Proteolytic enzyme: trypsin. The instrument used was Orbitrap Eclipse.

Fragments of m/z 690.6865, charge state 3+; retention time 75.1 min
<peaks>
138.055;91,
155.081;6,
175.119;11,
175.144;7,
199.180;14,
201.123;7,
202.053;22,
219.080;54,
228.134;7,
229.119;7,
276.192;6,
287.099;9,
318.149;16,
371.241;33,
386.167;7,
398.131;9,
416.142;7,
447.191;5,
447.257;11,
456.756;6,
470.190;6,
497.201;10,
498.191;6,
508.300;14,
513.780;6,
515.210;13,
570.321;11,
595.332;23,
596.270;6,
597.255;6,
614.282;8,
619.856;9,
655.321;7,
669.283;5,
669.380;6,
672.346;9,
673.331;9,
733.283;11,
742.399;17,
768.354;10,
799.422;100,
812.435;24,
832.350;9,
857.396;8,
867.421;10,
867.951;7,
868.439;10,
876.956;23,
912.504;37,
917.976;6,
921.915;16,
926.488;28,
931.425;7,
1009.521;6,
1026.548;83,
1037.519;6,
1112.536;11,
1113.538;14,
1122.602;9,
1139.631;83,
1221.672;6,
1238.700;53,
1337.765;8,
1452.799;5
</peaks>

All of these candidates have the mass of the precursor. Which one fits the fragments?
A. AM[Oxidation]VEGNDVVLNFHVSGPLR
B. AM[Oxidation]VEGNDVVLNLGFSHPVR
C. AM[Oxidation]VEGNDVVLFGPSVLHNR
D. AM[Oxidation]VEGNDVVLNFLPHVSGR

B = AM[Oxidation]VEGNDVVLNLGFSHPVR. Match counts for b and y ions: 21 for A, 25 for B, 19 for C and 21 for D.

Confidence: 0.99
Assignments:
799.422	y7
1026.548	y9
1139.631	y10
219.080	b2
1238.700	y11
912.504	y8
371.241	y3
926.488	y17++
812.435	y15++
595.332	y5
876.956	y16++
742.399	y6
318.149	b3
508.300	y4
570.321	y10++
175.119	y1
733.283	b7
867.421	b9-CH4SO
768.354	b8-CH4SO
868.439	y16-NH3++
619.856	y11++
287.099	int. GND
832.350	b8
1122.602	y10-NH3
1337.765	y12
931.425	b9
228.134	int. LN
416.142	int. EGND
229.119	int. VE
867.951	y16-H2O++
201.123	int. VE-CO
386.167	int. GNDV
155.081	b2-CH4SO
1009.521	y9-NH3
513.780	y9++
456.756	y8++
1221.672	y11-NH3
917.976	y17-NH3++
1452.799	y13
447.191	b4
669.283	b7-CH4SO